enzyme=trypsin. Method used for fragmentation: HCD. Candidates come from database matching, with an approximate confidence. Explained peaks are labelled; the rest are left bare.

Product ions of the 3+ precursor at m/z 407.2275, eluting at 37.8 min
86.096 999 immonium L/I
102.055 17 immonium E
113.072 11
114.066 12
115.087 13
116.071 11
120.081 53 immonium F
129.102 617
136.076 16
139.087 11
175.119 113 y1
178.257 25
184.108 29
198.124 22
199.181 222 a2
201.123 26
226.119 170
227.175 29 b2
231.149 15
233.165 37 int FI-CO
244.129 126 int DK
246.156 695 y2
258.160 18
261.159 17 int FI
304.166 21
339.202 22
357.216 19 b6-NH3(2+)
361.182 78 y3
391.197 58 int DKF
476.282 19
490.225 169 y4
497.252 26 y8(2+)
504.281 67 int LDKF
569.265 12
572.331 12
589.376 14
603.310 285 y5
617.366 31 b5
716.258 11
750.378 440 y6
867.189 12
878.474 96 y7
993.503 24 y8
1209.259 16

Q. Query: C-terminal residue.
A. That is arginine (R).

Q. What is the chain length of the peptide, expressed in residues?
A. Peptide length = 10 residues.

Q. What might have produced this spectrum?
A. LLDKFIEDAR
Confidence in the match: confident, 99%

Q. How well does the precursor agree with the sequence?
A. A theoretical m/z of 407.2276 puts the error at -0.1 ppm.